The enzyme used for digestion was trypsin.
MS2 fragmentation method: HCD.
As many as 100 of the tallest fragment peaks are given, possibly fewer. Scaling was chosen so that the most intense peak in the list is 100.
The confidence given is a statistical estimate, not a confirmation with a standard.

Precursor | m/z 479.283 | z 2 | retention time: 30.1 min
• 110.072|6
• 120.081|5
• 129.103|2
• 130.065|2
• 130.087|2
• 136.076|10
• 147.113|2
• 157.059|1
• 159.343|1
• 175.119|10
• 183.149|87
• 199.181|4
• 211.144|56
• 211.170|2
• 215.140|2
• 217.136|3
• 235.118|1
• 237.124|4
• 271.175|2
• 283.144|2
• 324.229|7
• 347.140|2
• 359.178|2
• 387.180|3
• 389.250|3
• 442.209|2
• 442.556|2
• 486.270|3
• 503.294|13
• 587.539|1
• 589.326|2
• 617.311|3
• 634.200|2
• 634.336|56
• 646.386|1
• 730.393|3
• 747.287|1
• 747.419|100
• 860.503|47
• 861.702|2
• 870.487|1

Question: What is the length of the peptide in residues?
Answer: It contains 8 residues.

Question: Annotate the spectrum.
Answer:
- 175.119: y1 +R
- 389.250: y3 +TI
- 503.294: y4 +N
- 634.336: y5 +M
- 747.419: y6 +I
- 860.503: y7 +L
- 211.144: b2 +PL
- 324.229: b3 +I
- 271.175: y2-NH3
- 486.270: y4-NH3
- 617.311: y5-NH3
- 730.393: y6-NH3
- 183.149: a2
- 215.140: internal TI
- 347.140: internal MNT
- 359.178: internal IMN

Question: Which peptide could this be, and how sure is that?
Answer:
  PLIMNTIR (0.99)

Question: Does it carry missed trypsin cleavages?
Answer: No site was missed.

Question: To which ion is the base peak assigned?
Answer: That peak, m/z 747.419, is y6: the last 6 residues (IMNTIR), charge 1+.

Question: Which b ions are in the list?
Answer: b2 and b3.

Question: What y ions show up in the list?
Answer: y1, y3, y4, y5, y6 and y7.